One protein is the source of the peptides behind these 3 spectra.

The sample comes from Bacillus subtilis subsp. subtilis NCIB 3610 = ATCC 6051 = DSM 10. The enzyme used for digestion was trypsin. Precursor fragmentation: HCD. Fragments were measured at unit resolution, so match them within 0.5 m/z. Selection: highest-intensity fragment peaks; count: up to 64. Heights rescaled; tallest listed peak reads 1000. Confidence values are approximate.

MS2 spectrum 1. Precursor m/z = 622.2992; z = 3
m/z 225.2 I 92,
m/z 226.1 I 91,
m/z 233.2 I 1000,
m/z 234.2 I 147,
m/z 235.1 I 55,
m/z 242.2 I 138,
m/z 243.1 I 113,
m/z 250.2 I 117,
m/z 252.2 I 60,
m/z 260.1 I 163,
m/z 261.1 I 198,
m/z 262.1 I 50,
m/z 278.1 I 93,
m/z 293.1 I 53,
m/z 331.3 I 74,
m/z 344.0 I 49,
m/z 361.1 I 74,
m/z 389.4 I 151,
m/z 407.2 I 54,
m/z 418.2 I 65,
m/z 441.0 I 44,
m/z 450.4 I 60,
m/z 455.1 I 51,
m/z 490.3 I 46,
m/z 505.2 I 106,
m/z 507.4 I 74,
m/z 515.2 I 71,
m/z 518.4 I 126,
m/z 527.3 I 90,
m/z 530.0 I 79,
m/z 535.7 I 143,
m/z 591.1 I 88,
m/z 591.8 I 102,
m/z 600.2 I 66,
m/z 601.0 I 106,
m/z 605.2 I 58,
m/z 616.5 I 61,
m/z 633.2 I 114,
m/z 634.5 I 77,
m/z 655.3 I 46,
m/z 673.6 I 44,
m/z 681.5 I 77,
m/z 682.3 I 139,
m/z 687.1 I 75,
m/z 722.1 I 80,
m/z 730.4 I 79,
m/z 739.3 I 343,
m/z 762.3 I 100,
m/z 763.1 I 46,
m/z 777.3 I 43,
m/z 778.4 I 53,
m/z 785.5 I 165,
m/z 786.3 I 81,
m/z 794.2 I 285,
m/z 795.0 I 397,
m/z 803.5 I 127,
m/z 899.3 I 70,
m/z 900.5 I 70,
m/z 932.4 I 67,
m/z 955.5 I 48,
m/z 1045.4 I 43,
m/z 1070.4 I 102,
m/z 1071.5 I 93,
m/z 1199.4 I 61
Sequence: FLQNYEGNHEQSSALK, very strong, 99%
Assigned peaks: 233.2 [a2], 242.2 [y2-H2O], 260.1 [y2], 261.1 [b2], 331.3 [y3], 361.1 [a3], 418.2 [y4], 505.2 [y5], 507.4 [y9++], 535.7 [y10++ or y14+++], 591.1 [y11-H2O++], 600.2 [y11++], 633.2 [y6], 682.3 [y12++], 739.3 [y13++], 762.3 [y7], 763.1 [y7 isotope], 777.3 [b6-H2O], 803.5 [b14++], 899.3 [y8], 1070.4 [y10], 1199.4 [y11]

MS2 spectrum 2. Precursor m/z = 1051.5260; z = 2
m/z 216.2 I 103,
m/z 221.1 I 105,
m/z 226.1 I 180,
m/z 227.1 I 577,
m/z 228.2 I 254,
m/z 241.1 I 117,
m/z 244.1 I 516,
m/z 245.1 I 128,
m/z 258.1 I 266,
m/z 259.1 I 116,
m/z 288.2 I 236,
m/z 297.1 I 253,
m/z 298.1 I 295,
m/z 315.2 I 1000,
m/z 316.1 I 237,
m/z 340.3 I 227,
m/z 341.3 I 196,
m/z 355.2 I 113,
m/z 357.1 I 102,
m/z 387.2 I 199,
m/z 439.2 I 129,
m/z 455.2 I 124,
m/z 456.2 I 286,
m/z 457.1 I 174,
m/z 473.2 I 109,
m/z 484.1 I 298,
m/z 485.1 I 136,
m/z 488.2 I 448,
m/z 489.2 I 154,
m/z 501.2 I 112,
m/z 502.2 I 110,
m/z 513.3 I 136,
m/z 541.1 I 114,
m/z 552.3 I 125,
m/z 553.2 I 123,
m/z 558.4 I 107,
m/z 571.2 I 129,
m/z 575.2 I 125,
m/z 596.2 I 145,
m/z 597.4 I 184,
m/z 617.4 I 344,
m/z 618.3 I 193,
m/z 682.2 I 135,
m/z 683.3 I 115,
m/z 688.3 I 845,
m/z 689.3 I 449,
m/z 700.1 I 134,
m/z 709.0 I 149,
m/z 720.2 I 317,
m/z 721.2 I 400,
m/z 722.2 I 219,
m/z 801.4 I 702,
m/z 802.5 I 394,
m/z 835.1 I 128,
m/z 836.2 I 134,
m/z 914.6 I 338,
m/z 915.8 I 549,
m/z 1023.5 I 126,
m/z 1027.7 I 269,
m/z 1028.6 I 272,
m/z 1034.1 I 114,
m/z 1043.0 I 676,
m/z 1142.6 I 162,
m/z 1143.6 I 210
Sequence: QDAWSEENDLLLAETVLR, very strong, 99%
Assigned peaks: 226.1 [b2-H2O], 227.1 [b2-NH3], 244.1 [b2], 288.2 [y2], 297.1 [b3-H2O], 298.1 [b3-NH3], 315.2 [b3], 387.2 [y3], 473.2 [a4], 484.1 [b4-NH3], 488.2 [y4], 489.2 [y4 isotope], 501.2 [b4], 571.2 [b5-NH3], 617.4 [y5], 688.3 [y6], 689.3 [y6 isotope], 801.4 [y7], 802.5 [y7 isotope], 914.6 [y8], 1027.7 [y9], 1142.6 [y10]

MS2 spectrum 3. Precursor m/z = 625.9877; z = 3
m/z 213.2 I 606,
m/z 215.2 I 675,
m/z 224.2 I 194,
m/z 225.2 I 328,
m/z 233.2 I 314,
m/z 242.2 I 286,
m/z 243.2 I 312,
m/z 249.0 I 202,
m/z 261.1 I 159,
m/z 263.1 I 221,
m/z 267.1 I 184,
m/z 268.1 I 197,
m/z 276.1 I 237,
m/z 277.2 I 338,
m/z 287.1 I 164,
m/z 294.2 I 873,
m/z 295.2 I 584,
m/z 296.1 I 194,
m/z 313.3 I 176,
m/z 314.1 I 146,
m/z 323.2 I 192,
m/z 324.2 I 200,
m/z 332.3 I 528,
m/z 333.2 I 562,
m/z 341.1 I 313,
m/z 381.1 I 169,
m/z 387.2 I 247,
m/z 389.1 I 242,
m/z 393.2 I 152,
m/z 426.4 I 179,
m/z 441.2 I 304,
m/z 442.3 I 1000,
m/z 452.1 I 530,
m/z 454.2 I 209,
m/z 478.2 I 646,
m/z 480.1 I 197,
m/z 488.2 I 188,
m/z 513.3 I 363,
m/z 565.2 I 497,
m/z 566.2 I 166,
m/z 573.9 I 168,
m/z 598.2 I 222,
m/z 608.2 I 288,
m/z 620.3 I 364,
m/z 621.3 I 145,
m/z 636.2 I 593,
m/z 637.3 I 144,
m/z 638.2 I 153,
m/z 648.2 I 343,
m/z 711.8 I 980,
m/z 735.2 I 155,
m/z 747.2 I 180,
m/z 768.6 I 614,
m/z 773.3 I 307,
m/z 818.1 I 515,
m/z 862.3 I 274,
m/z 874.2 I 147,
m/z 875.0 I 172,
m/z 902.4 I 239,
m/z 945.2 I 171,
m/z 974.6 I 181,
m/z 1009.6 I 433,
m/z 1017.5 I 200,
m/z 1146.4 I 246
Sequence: KLVLFEEDEHASPSFK, very strong, 99%
Assigned peaks: 242.2 [b2], 276.1 [y2-H2O], 294.2 [y2], 313.3 [a3], 323.2 [b3-H2O], 324.2 [b3-NH3], 341.1 [b3], 381.1 [y3], 387.2 [y7++], 452.1 [y8++], 454.2 [b4], 478.2 [y4], 488.2 [b8++], 565.2 [y5], 566.2 [y5 isotope], 573.9 [y10++], 636.2 [y6], 637.3 [y6 isotope], 638.2 [y11++], 711.8 [y12++], 768.6 [y13++], 773.3 [y7], 818.1 [y14++], 874.2 [y15++], 902.4 [y8], 974.6 [b8], 1017.5 [y9], 1146.4 [y10]

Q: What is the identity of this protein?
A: Prespore-specific transcriptional regulator RsfA (rsfA, P39650).

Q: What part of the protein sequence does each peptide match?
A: QDAWSEENDLLLAETVLR (6-23), FLQNYEGNHEQSSALK (166-181), KLVLFEEDEHASPSFK (231-246).

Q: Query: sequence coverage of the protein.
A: 50 of its 258 residues (19%).